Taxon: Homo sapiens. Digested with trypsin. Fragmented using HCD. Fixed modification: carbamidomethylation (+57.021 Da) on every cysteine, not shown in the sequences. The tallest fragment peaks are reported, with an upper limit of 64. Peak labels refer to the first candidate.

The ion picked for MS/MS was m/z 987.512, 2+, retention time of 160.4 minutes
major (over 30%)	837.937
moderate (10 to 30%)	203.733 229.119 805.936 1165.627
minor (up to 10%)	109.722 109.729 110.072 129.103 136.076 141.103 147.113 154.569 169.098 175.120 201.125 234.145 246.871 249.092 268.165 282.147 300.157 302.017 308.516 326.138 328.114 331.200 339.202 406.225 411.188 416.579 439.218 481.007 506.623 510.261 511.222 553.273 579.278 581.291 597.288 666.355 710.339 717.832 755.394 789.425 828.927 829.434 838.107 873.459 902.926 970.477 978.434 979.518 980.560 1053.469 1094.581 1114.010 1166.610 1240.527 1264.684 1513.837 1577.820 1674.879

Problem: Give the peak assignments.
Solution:
ion	m/z
y16^2+	837.937
y16-CH4SO^2+	805.936
b2	229.119
y11	1165.627
y15	1577.820
y6	666.355
y17^2+	873.459
internal AP-CO	141.103
y16-NH3^2+	829.434
b3	300.157
b7	710.339
y1	147.113
y1-H2O	129.103
y2	234.145
y16-H2O^2+	828.927
y12	1264.684
y10	1094.581
b6	581.291
y5	553.273
internal AP	169.098
internal PPSEV	510.261
a2	201.125
internal PPSE	411.188
y16	1674.879
b3-H2O	282.147
internal M[Oxidation]T	249.092
y4	406.225

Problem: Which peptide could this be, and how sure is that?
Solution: VEAPPSEVADTLVIM[Oxidation]TASK
Match probability: 0.99
Alternative assignments: nothing close

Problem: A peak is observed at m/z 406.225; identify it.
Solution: That's y4 at m/z 406.225, in other words the last 4 residues (TASK), charge 1+.

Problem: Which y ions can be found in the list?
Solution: y1, y2, y4, y5, y6, y10, y11, y12, y15, y16 and y17.

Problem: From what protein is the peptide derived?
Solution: Isoform 4 of Microtubule-associated protein 4 (MAP4, P27816-4), residues 308 to 326.

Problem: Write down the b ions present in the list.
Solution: b2, b3, b6 and b7.